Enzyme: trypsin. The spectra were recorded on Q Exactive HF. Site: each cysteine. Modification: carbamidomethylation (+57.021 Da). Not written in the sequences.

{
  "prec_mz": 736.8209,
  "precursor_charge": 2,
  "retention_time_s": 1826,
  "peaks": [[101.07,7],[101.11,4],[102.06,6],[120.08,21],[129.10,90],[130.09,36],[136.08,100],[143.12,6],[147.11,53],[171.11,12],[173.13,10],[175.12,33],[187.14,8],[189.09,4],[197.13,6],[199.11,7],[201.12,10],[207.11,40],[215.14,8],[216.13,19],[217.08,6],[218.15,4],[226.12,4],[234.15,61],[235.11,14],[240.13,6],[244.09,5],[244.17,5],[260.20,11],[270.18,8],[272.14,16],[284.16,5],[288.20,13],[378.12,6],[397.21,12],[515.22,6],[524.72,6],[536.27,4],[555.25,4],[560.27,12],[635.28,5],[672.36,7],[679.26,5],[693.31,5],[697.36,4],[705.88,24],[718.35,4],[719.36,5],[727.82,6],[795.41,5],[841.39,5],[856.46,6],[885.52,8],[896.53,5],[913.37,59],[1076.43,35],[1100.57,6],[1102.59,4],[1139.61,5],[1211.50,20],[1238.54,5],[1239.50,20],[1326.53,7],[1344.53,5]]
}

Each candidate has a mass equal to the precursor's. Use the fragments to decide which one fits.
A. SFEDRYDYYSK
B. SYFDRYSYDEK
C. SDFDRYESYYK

A = SFEDRYDYYSK. b and y ions matched to peaks: 13 for A, 3 for B and 5 for C.

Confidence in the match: confident
Annotated peaks: 101.11: K immonium, 102.06: E immonium, 120.08: F immonium, 129.10: y1-H2O, 130.09: y1-NH3, 136.08: Y immonium, 147.11: y1, 207.11: a2, 216.13: y2-H2O, 234.15: y2, 235.11: b2, 272.14: int(DR), 397.21: y3, 555.25: y8 2+, 560.27: y4, 635.28: b5, 693.31: y10 2+, 727.82: p-H2O 2+, 913.37: b7, 1076.43: b8, 1211.50: a9, 1238.54: y9, 1239.50: b9, 1326.53: b10